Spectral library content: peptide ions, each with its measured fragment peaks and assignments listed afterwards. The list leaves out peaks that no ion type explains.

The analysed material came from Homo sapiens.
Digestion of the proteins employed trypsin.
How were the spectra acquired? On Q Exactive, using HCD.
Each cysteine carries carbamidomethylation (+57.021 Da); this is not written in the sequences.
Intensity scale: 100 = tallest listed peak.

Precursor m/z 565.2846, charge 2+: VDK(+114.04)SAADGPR
  175.119, int 6 = y1
  187.108, int 8 = a2
  215.103, int 9 = b2
  255.146, int 5 = y2-NH3
  272.172, int 5 = y2
  312.167, int 8 = y3-NH3
  329.194, int 100 = y3
  330.177, int 7 = internal K(+114.04)S
  341.146, int 4 = internal ADGP
  358.173, int 11 = internal DK(+114.04)
  401.215, int 13 = internal K(+114.04)SA
  427.195, int 3 = y4-NH3
  439.231, int 3 = b3-H2O
  444.221, int 11 = y4
  445.202, int 4 = internal DK(+114.04)S
  449.724, int 4 = y8-NH3++
  457.242, int 16 = b3
  458.237, int 30 = y8++
  498.232, int 2 = y5-NH3
  506.745, int 3 = y9-H2O++
  515.259, int 25 = y5
  515.751, int 14 = y9++
  556.280, int 3 = p-H2O++
  586.296, int 42 = y6
  655.318, int 5 = y7-H2O
  673.328, int 98 = y7
  915.466, int 11 = y8
  1030.496, int 8 = y9
Est. probability: 99%

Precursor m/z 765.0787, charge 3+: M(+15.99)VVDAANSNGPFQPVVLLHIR
  101.072, int 14 = imm Q
  110.072, int 36 = imm H
  120.081, int 54 = imm F
  127.087, int 9 = internal GP-CO
  155.082, int 12 = internal GP
  169.134, int 12 = internal PV-CO
  175.119, int 35 = y1
  183.113, int 10 = b2-CH4SO
  197.129, int 13 = internal PV
  199.181, int 8 = internal LL-CO
  215.103, int 8 = internal VD
  217.134, int 12 = internal PF-CO
  219.117, int 90 = a2
  227.175, int 6 = internal LL
  245.130, int 10 = internal PF
  247.112, int 46 = b2
  251.151, int 7 = internal LH
  282.182, int 10 = b3-CH4SO
  288.204, int 14 = y2
  296.198, int 7 = internal PVV
  346.180, int 28 = b3
  373.187, int 15 = internal PFQ
  425.263, int 21 = y3
  430.210, int 7 = internal GPFQ
  461.210, int 8 = b4
  473.816, int 7 = y8++
  538.349, int 17 = y4
  651.433, int 21 = y5
  750.501, int 22 = y6
  849.569, int 8 = y7
  946.623, int 100 = y8
  1074.683, int 8 = y9
Est. probability: 99%

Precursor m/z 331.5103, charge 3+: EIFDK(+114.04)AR
  102.056, int 3 = a1
  120.082, int 100 = imm F
  158.093, int 2 = y1-NH3
  175.119, int 13 = y1
  215.139, int 14 = a2
  225.124, int 3 = b2-H2O
  235.108, int 7 = internal FD-CO
  244.651, int 2 = y3++
  246.157, int 27 = y2
  263.103, int 7 = internal FD
  293.651, int 2 = y4-NH3++
  375.699, int 2 = y5++
  488.295, int 11 = y3
  603.323, int 15 = y4
Est. probability: 99%

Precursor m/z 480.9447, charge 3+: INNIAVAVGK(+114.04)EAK
  102.056, int 17 = imm E
  129.103, int 66 = y1-H2O
  130.087, int 36 = y1-NH3
  147.113, int 52 = y1
  200.140, int 36 = a2
  201.124, int 53 = y2-NH3
  211.108, int 14 = b2-NH3
  218.150, int 37 = y2
  228.135, int 52 = b2
  295.168, int 13 = y4++
  299.172, int 23 = internal NIA
  329.183, int 16 = y3-H2O
  342.178, int 59 = b3
  413.216, int 23 = internal NNIA
  429.211, int 15 = internal GK(+114.04)E
  455.263, int 17 = b4
  526.301, int 18 = b5
  589.333, int 17 = y4
  646.354, int 100 = y5
  745.423, int 39 = y6
  816.460, int 41 = y7
  915.531, int 15 = y8
  986.567, int 18 = y9
Est. probability: 99%